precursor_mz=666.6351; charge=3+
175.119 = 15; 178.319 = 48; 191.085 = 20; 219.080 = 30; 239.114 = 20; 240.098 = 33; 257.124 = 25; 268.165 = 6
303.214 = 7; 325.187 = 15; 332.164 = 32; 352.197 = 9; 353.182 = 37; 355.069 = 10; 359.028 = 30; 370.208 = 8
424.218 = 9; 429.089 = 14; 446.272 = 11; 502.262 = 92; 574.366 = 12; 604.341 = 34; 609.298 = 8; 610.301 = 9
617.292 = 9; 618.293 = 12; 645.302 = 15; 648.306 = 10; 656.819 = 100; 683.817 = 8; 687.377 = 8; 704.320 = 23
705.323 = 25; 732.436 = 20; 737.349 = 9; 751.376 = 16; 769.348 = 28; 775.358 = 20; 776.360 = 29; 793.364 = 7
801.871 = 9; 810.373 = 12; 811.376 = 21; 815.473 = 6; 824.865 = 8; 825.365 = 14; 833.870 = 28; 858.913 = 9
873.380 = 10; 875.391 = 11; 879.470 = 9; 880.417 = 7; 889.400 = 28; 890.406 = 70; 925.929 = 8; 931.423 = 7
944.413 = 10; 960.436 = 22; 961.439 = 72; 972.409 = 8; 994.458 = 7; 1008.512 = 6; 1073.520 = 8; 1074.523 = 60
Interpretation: M[Oxidation]ALEGNDENEM[Oxidation]GTTAVKR (prob. 99%)
Modifications: oxidation on M1 and oxidation on M11; Elemental formula: C78H132N24O33S2; Mass error: +0.2 ppm; Intensity explained: 28%; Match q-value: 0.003; Measured neutral mass: 1996.883 Da; Residues whose order the peaks leave open: G5-N6, D7-N9, G12-T13, T14-V16
Explained peaks: y_1 (175.119), a_2 (191.085), b_2 (219.080), b_3-CH4SO (268.165), y_2 (303.214), b_3 (332.164), y_5 (574.366), y_11-H2O²⁺ (617.292), precursor-CH4SO³⁺ (645.302), y_12²⁺ (683.817), y_7 (732.436), y_14-CH4SO²⁺ (737.349), y_14²⁺ (769.348), y_15-CH4SO²⁺ (801.871), y_8-CH4SO (815.473), y_15-H2O²⁺ (824.865), y_15-H2O²⁺ iso1 (825.365), y_15²⁺ (833.870), y_8 (879.470), y_16²⁺ (890.406), y_17²⁺ (925.929), y_9 (1008.512)
Another precursor seems to contribute: QQIANASDPTER (2+), giving b_2 (257.124), b_3 (370.208), y_4 (502.262), y_6 (704.320), y_7 (775.358), y_8 (889.400), y_9 (960.436), y_10 (1073.520)

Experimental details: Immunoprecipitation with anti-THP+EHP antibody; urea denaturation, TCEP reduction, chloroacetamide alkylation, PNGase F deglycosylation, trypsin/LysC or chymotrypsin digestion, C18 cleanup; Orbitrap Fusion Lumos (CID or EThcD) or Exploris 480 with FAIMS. The sample: organism: Homo sapiens; method: Orbitrap Fusion Lumos, trypsin digest, EThcD. The peptides result from digestion with trypsin. Which fragmentation method? HCD.